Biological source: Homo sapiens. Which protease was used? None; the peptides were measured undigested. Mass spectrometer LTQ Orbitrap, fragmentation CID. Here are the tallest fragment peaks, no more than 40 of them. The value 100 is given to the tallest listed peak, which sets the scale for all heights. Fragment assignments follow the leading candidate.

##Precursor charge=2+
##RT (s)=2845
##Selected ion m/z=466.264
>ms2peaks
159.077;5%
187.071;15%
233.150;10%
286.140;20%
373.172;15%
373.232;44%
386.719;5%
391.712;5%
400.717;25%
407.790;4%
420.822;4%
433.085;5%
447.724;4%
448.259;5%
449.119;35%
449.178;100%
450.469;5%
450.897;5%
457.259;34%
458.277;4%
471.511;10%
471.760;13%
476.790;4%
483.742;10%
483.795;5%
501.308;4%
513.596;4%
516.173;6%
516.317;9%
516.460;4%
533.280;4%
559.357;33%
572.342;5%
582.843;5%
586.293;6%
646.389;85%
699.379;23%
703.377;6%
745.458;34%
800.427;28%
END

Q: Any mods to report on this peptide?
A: No modification to report.

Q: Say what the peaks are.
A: {"a2": 159.077, "b2": 187.071, "y2": 233.150, "b3": 286.140, "b4": 373.172, "y7^2+": 373.232, "b8-18^2+": 391.712, "b8^2+": 400.717, "precursor-18^2+": 457.259, "y5": 559.357, "b6": 586.293, "y6": 646.389, "b7": 699.379, "y7": 745.458, "b8": 800.427}

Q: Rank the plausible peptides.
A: GEVSGRITL - very high

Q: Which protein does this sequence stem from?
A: WD repeat-containing protein 72 (WDR72, Q3MJ13), residues 343 to 351.